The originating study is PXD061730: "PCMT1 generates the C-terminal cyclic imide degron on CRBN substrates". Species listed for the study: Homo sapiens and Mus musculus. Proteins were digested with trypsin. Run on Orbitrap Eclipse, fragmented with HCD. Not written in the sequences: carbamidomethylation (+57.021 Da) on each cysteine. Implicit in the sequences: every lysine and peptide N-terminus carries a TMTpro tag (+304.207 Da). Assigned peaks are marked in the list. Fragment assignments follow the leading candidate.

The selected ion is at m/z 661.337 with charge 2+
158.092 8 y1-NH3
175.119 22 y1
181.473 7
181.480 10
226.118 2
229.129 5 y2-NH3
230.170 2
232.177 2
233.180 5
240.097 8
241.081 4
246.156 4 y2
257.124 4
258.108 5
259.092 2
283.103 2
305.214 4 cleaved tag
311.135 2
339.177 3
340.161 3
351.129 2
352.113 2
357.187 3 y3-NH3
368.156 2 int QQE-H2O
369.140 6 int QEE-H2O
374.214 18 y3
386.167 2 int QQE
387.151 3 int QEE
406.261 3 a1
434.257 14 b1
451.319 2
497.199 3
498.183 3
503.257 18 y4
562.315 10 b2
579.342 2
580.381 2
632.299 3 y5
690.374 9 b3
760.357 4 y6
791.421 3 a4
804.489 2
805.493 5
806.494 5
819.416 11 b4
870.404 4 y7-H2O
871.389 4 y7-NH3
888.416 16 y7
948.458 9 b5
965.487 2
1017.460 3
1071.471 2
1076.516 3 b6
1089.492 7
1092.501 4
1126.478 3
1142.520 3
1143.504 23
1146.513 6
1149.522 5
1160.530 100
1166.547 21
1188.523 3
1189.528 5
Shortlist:
1. EQQEEQAR, secure
Modifications: only the fixed ones | Molecular formula: C47[13C]7H89N15[15N]2O21 | Theoretical neutral mass: 1320.6594 Da | Share of listed intensity explained: 40% | Source protein: Laminin subunit beta-1 (Lamb1, P02469) | Neutral mass: 1320.659 Da | Order not fixed by the main ion series: none